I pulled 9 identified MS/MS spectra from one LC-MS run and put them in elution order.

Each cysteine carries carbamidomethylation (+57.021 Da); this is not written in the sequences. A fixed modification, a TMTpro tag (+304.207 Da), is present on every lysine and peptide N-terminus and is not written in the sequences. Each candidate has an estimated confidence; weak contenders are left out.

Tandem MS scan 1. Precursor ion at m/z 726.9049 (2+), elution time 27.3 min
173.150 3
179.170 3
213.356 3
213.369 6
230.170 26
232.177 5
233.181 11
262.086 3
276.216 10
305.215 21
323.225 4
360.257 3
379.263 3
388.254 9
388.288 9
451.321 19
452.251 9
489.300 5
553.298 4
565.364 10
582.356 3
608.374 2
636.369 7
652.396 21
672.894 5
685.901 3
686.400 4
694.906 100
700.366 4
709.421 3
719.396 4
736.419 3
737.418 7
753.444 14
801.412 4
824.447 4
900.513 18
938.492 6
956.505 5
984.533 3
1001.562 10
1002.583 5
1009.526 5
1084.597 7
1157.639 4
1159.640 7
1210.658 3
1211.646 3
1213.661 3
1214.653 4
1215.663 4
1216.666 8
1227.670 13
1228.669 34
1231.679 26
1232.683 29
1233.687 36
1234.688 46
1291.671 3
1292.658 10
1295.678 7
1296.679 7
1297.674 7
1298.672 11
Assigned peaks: precursor-CH4SO^2+ (694.906) | intact tag (305.215) | y3 (652.396) | y1 (451.321) | y5 (900.513) | y4 (753.444) | y6 (1001.562) | y2 (565.364) | b1 (452.251) | b4-CH4SO (737.418) | b3-CH4SO (636.369) | b6-CH4SO (938.492) | b2-CH4SO (489.300) | b3 (700.366) | b4 (801.412) | b2 (553.298) | b5-CH4SO (824.447) | y6-NH3 (984.533) | y4-NH3 (736.419)
Putative peptide: M(+15.99)TFTSNK
P(correct): 0.99
Other contenders: n/a
Modifications: oxidation on M1

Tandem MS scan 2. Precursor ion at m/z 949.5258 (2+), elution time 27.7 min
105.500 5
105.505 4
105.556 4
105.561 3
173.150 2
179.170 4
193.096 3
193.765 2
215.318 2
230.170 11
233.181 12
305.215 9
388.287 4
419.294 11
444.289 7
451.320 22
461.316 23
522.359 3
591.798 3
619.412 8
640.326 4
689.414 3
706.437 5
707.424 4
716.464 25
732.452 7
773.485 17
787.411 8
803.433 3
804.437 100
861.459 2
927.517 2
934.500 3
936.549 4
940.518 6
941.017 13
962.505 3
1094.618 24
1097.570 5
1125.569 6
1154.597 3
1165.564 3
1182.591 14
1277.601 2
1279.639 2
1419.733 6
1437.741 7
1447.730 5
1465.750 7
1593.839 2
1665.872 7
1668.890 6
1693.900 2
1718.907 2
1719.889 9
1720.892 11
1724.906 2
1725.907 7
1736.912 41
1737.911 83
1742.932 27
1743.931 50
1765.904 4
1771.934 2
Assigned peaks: b4 (804.437) | y4 (716.464) | y8 (1094.618) | b1 (461.316) | y1 (451.320) | y5 (773.485) | b8 (1182.591) | precursor-NH3^2+ (941.017) | intact tag (305.215) | b4-NH3 (787.411) | y3 (619.412) | y11 (1437.741) | y11-H2O (1419.733) | precursor-H2O^2+ (940.518) | b7 (1125.569) | a7 (1097.570) | b11 (1447.730) | b9^2+ (640.326) | y6 (936.549) | b3 (689.414) | b8^2+ (591.798) | b8-NH3 (1165.564) | a8 (1154.597) | b6 (962.505) | y2 (522.359) | b9 (1279.639) | b5 (861.459)
Putative peptide: RPMDGTYGPPAK
P(correct): 0.99
Other contenders: n/a
Modifications: only the fixed ones
Organism: Homo sapiens

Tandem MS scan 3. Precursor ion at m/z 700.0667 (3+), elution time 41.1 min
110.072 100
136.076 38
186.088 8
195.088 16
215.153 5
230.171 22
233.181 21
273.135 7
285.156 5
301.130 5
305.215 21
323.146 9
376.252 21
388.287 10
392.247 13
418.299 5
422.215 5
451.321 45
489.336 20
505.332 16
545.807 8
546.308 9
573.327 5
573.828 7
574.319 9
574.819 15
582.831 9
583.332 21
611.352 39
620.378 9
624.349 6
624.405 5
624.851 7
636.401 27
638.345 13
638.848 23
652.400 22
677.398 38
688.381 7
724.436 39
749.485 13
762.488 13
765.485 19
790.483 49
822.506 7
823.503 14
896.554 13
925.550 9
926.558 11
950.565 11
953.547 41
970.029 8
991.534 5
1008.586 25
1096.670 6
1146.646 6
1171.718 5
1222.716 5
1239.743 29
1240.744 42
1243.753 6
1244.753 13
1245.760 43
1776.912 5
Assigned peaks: Imm-H (110.072) | b5 (790.483) | y1 (451.321) | b6 (953.547) | y2 (611.352) | y3 (724.436) | Imm-Y (136.076) | b4 (677.398) | y6 (1008.586) | b1 (376.252) | intact tag (305.215) | b2 (489.336) | internal HG (195.088) | y4 (823.503) | b9^2+ (638.345) | a5 (762.488) | a6 isotope (926.558) | b3 (620.378) | a6 (925.550) | internal HGQ (323.146) | b8^2+ (574.319) | b7^2+ isotope (546.308) | b7^2+ (545.807) | internal GQ (186.088) | internal YH-CO (273.135) | internal YH (301.130) | internal GQV (285.156) | internal HGQV (422.215) | y7^2+ (573.327)
Putative peptide: ALMGLYHGQVLCK
P(correct): 0.99
Other contenders: n/a
Modifications: only the fixed ones
Organism: Homo sapiens

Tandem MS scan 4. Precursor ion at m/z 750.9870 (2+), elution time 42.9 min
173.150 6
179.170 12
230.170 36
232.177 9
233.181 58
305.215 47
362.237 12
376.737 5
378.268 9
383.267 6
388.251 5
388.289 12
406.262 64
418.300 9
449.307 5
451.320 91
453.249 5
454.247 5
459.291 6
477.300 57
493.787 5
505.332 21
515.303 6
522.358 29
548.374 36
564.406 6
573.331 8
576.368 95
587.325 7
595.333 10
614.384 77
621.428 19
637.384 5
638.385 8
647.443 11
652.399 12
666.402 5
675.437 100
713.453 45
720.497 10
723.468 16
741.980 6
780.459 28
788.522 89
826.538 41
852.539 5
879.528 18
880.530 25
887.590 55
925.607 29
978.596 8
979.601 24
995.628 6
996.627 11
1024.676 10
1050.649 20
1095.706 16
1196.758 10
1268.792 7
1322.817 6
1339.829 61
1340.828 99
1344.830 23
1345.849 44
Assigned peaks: b4 (675.437) | b3 (576.368) | y1 (451.320) | b5 (788.522) | y2 (614.384) | b1 (406.262) | b2 (477.300) | b6 (887.590) | intact tag (305.215) | y3 (713.453) | y4 (826.538) | a3 (548.374) | y5 (925.607) | b7 (1050.649) | y7 (1095.706) | a4 (647.443) | y6 (1024.676) | a1 (378.268) | internal AVVL (383.267) | precursor-H2O^2+ (741.980) | b2-H2O (459.291) | a2 (449.307)
Putative peptide: TAVVLVYK
P(correct): 0.99
Other contenders: n/a
Modifications: only the fixed ones
Organism: Homo sapiens

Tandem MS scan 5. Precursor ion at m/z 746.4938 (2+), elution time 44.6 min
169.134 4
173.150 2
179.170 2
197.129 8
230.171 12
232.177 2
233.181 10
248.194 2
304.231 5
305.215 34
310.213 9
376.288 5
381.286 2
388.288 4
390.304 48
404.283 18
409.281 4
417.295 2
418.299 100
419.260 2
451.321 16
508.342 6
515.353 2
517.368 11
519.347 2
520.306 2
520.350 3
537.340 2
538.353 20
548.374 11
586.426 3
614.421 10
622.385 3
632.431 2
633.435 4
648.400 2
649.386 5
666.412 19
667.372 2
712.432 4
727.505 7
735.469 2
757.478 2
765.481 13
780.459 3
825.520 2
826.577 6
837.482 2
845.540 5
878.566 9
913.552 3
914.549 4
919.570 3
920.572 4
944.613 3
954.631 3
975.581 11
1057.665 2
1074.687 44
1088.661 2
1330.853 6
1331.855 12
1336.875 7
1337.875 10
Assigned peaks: b1 (418.299) | a1 (390.304) | y7 (1074.687) | intact tag (305.215) | y2 (538.353) | y3 (666.412) | y1 (451.321) | y4 (765.481) | b3 (614.421) | y5 (878.566) | internal PVL (310.213) | internal PV (197.129) | b4 (727.505) | b5 (826.577) | y3-NH3 (649.386) | internal PV-CO (169.134) | internal PVLV (409.281) | a3 (586.426) | b6 (954.631) | internal PVLVQ (537.340) | y3-H2O (648.400) | b2 (515.353) | y7-NH3 (1057.665)
Putative peptide: IPVLVQSK
P(correct): 0.99
Other contenders: n/a
Modifications: only the fixed ones
Organism: Homo sapiens

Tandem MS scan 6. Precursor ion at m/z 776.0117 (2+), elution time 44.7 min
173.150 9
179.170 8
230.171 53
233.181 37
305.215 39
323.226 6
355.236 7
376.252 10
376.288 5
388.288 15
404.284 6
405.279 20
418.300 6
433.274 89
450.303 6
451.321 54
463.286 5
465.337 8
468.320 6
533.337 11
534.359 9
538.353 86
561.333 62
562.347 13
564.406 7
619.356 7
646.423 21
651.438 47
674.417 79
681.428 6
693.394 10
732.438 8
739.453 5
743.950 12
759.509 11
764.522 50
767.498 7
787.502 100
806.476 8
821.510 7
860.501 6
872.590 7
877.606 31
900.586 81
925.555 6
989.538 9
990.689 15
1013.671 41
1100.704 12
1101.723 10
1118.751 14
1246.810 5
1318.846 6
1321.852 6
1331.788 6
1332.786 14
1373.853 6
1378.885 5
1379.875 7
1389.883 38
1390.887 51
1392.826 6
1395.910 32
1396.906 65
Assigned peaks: b4 (787.502) | b1 (433.274) | y2 (538.353) | b5 (900.586) | b3 (674.417) | b2 (561.333) | y1 (451.321) | y4 (764.522) | y3 (651.438) | b6 (1013.671) | intact tag (305.215) | y5 (877.606) | a3 (646.423) | a1 (405.279) | y6 (990.689) | y7 (1118.751) | b7 (1100.704) | a4 (759.509) | a2 (533.337) | y7-NH3 (1101.723) | precursor-NH3^2+ (767.498) | a5 (872.590) | internal QLL (355.236) | internal QLLL (468.320)
Putative peptide: QQLLLISK
P(correct): 0.99
Other contenders: n/a
Modifications: only the fixed ones
Organism: Homo sapiens

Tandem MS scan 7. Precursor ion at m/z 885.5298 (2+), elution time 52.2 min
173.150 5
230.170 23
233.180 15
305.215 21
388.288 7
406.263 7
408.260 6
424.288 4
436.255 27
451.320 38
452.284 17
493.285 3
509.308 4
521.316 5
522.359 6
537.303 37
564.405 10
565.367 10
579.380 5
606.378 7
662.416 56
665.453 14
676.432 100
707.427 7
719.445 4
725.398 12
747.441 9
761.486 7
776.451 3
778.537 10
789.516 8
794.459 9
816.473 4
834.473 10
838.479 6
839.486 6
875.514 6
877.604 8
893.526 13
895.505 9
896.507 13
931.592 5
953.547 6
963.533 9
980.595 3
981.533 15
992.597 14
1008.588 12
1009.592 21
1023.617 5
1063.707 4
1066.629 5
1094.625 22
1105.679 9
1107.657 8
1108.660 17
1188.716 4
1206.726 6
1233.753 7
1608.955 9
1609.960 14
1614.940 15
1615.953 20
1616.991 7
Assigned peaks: y4 (676.432) | y1 (451.320) | b2 (537.303) | b1 (436.255) | b7 (1094.625) | intact tag (305.215) | b6 (981.533) | b5 (834.473) | b4 (747.441) | b6-H2O (963.533) | y5 (789.516) | y9 (1233.753) | y2 (522.359) | a6 (953.547) | a1 (408.260) | y3 (579.380) | y7 (1023.617) | a7 (1066.629) | a2 (509.308) | a4 (719.445)
Putative peptide: MTPLSFIPGAK
P(correct): 0.99
Other contenders: n/a
Modifications: only the fixed ones
Organism: Homo sapiens

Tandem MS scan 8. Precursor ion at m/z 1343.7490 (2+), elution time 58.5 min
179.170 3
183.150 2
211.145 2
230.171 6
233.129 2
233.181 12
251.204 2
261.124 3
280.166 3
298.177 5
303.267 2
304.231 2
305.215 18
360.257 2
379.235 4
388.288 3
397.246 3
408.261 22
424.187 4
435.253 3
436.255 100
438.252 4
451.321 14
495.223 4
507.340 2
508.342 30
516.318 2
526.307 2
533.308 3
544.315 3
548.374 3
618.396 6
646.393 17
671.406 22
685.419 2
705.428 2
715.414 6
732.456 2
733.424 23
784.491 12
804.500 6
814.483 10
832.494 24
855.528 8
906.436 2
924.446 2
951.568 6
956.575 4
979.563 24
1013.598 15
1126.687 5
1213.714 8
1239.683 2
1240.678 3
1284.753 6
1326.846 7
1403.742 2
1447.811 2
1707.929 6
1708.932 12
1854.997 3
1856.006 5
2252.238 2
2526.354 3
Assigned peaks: b1 (436.255) | y2 (508.342) | b6 (979.563) | b5 (832.494) | b4 (733.424) | y3 (671.406) | a1 (408.261) | intact tag (305.215) | b3 (646.393) | y7 (1013.598) | y1 (451.321) | y13 isotope (1708.932) | y4 (784.491) | b5-H2O (814.483) | y5 (855.528) | y9 (1213.714) | a3 (618.396) | y13 (1707.929) | b4-H2O (715.414) | y10 (1284.753) | a5 (804.500) | a6 (951.568) | y8 (1126.687) | y14 isotope (1856.006) | internal PLS (298.177) | y6 (956.575) | internal PYYA (495.223) | internal PYY (424.187) | b2 (533.308) | internal PY (261.124) | y14 (1854.997) | internal PLSVF (544.315) | internal PLS-H2O (280.166) | internal PLSV (397.246) | b8 isotope (1240.678) | y11 (1447.811) | b8 (1239.683) | internal PL (211.145) | a4 (705.428) | internal PL-CO (183.150) | internal PY-CO (233.129)
Putative peptide: MPLSVFPYYASLGTALYGK
P(correct): 0.99
Other contenders: n/a
Modifications: only the fixed ones
Organism: Homo sapiens

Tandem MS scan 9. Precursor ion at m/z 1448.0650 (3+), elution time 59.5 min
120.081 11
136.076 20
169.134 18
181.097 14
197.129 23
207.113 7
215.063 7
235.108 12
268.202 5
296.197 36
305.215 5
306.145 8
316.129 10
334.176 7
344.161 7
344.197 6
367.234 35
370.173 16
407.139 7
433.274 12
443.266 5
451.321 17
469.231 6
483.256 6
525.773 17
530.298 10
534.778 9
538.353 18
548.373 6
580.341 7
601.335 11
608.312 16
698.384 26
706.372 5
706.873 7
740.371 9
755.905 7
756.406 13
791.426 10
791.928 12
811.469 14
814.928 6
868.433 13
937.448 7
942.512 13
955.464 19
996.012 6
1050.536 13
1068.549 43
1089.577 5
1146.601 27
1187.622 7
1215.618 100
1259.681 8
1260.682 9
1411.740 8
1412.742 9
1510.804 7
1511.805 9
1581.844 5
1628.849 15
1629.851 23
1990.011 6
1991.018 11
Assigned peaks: b7 (1215.618) | b6 (1068.549) | internal PVV (296.197) | internal PVVA (367.234) | y7 (1146.601) | y3 (698.384) | internal PV (197.129) | y12 isotope (1629.851) | Imm-Y (136.076) | b5 (955.464) | y2 (538.353) | internal PV-CO (169.134) | y1 (451.321) | internal PSGQ (370.173) | y12 (1628.849) | y4 (811.469) | b4 (868.433) | y5 (942.512) | b6-H2O (1050.536) | b1 (433.274) | internal AY (235.108) | Imm-F (120.081) | internal PVVAYA (601.335) | y15 isotope (1991.018) | internal PVVAY (530.298) | b10 isotope (1511.805) | y8 isotope (1260.682) | b3 (740.371) | b9 isotope (1412.742) | b9 (1411.740) | y8 (1259.681) | internal AYA (306.145) | internal VAY (334.176) | b5-H2O (937.448) | b10 (1510.804) | b2 (580.341) | internal AY-CO (207.113) | a7 (1187.622) | internal PSGQI (483.256) | internal FPV (344.197) | y15 (1990.011) | y12^2+ (814.928) | b11 (1581.844) | internal FPVV (443.266) | intact tag (305.215) | y6 (1089.577)
Putative peptide: QFCQSLFPVVAYAYCTIPTYPSGQIGFMLCSK
P(correct): 0.99
Other contenders: n/a
Modifications: only the fixed ones
Organism: Homo sapiens

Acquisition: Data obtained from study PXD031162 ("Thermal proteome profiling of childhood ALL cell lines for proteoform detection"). Organism(s): Homo sapiens. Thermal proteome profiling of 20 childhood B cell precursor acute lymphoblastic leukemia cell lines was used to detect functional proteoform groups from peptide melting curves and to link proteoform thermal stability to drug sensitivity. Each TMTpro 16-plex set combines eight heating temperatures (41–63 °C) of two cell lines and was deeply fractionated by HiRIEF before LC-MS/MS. Cells heated 3 min at 8 temperatures (41–63 °C), freeze-thaw lysis, soluble fraction digested with Lys-C/trypsin, TMTpro 16-plex labeled (two cell lines per set), HiRIEF fractionation (pI 3-10), nanoLC C18 on Q Exactive HF, DDA top5 HCD. Sample conditions: material: cells; health: childhood B cell precursor acute lymphoblastic leukemia; extract: soluble protein after heat treatment; fraction: 56. Digestion protease: trypsin. The measurements used Q Exactive HF as the mass spectrometer and HCD for fragmentation.